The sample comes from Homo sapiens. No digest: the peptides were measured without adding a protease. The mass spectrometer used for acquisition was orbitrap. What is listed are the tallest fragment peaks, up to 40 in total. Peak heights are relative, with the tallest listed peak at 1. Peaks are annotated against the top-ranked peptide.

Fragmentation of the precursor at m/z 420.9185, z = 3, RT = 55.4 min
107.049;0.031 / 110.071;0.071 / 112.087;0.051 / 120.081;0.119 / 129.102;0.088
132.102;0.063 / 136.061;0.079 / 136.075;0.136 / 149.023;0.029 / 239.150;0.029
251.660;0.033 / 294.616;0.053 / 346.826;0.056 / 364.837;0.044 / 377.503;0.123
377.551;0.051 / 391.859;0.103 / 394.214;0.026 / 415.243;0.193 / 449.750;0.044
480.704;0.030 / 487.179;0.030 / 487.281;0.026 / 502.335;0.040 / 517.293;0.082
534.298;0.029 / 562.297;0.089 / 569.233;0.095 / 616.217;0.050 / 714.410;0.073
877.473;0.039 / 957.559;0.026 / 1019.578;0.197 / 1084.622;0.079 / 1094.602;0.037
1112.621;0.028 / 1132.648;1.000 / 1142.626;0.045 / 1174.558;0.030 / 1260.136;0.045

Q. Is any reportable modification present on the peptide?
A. None.

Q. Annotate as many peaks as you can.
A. y(1) +L 132.102, y(4) +RIT 502.335, y(6) +PD 714.410, y(7) +Y 877.473, y(8)(2+) +R 517.293, y(9) +V 1132.648, b(7)-NH3(2+) 449.750, b(9)-NH3 1112.621, p-NH3(3+) 415.243, R-NH3 immonium 112.087, Y immonium 136.075

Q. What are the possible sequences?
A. KVRYPDRITL 0.99